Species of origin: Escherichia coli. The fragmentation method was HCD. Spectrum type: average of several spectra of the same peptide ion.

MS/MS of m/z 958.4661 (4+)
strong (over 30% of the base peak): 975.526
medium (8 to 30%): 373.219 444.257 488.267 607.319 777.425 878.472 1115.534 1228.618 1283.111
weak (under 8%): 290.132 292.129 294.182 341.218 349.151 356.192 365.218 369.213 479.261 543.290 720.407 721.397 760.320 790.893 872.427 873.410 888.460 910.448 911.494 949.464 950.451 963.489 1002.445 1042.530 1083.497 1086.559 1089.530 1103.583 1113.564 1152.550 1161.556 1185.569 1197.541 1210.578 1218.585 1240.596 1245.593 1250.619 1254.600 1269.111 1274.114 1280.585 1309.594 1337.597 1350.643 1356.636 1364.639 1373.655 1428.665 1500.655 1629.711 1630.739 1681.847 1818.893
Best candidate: WMGFTHLELLPINEHPFDGSWGYQPTGLYAPTR
Est. probability: 99%
Next best: nothing close
Theoretical neutral mass: 3829.8351 Da; Bond coverage: 19 of 32; From protein: 1,4-alpha-glucan branching enzyme GlgB (glgB, P07762); Taxon: Escherichia coli; Residues the ladder does not order: W1-H6, P11-E14, P16-D18, G19-S20, P31-R33
Annotation: 975.53 = y9; 607.32 = y5; 777.43 = y7; 1228.62 = b10; 488.27 = y9²⁺; 1283.11 = b22²⁺; 878.47 = y8; 444.26 = y4; 1115.53 = b9; 373.22 = y3; 1364.64 = b23²⁺; 1428.67 = b24²⁺; 543.29 = y10-H2O²⁺; 1103.58 = y10; 1086.56 = y10-NH3; 873.41 = b7; 1161.56 = b20²⁺; 720.41 = y6; 292.13 = internal YQ; 1818.89 = b15; 1002.45 = b8; 949.46 = b16-H2O²⁺; 1274.11 = b22-H2O²⁺; 1152.55 = b20-H2O²⁺; 1089.53 = b18²⁺; 1254.60 = b21²⁺; 760.32 = b6; 1245.59 = b21-H2O²⁺; 369.21 = internal PTGL; 349.15 = internal GYQ; 356.19 = y3-NH3; 290.13 = a2; 479.26 = y9-H2O²⁺; 1681.85 = b14